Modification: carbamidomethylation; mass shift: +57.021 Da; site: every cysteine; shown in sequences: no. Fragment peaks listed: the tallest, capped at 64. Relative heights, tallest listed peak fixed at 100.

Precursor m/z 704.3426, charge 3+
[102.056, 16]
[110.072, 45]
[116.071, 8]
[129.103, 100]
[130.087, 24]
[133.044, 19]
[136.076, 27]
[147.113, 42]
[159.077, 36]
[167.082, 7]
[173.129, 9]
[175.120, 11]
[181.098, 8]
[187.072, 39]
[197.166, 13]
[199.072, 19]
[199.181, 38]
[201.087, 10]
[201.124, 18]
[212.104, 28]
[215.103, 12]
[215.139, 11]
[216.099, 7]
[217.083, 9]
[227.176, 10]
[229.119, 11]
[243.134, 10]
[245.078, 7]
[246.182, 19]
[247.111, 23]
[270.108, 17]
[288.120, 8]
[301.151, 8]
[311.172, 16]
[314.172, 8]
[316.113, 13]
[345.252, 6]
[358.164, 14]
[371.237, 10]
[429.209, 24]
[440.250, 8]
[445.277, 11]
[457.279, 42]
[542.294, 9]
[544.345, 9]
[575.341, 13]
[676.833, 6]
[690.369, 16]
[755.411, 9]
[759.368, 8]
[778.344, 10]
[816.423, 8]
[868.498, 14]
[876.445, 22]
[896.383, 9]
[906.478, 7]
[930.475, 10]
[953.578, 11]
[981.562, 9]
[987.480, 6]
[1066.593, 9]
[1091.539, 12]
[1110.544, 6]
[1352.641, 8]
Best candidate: none found

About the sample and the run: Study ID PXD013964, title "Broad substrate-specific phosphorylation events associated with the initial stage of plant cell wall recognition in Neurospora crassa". Source organism: Neurospora crassa. The proteins were cleaved with trypsin. Instrument used: Q Exactive.